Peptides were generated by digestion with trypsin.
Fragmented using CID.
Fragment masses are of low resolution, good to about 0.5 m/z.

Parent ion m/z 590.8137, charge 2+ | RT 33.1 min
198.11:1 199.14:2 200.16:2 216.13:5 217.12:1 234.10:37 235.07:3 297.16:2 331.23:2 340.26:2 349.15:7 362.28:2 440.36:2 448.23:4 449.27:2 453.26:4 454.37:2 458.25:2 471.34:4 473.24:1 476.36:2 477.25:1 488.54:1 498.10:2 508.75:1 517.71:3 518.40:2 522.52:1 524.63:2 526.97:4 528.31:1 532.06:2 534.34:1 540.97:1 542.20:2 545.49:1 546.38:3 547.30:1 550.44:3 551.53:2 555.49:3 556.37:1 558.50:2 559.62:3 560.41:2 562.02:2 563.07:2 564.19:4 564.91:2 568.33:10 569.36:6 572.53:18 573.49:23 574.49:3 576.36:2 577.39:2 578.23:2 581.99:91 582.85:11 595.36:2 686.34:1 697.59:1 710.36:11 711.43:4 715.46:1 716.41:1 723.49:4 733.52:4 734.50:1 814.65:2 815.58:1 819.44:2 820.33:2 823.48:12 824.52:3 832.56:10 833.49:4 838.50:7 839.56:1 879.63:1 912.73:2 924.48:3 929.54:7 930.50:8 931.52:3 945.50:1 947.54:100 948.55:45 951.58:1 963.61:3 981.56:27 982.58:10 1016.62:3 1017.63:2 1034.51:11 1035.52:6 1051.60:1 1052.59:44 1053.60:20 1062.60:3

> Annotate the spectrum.
  234.10 y(2) +SK
  349.15 y(3) +D
  448.23 y(4) +V
  595.36 y(5) +F
  710.36 y(6) +D
  823.48 y(7) +I
  924.48 y(8) +T
  981.56 y(9) +G
  1052.59 y(10) +A
  471.34 b(5)
  733.52 b(7) +DF
  832.56 b(8) +V
  947.54 b(9) +D
  1034.51 b(10) +S
  216.13 y(2)-H2O
  963.61 y(9)-H2O
  340.26 b(4)-H2O
  453.26 b(5)-H2O
  568.33 b(6)-H2O
  929.54 b(9)-H2O
  930.50 b(9)-NH3
  1016.62 b(10)-H2O
  581.99 precursor-H2O^2
  711.43 y(6) M+1
  734.50 b(7) M+1
  824.52 y(7) M+1
  833.49 b(8) M+1
  931.52 b(9)-NH3 M+1
  948.55 b(9) M+1
  982.58 y(9) M+1
  1017.63 b(10)-H2O M+1
  1053.60 y(10) M+1

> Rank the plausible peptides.
1. KAGTIDFVDSK: high, 99%

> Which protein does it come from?
DNA-directed RNA polymerase subunit beta (rpoB, A0A1M5ZRY5, Butyrivibrio fibrisolvens), residues 708 to 718.

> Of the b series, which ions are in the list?
b5, b7, b8, b9 and b10.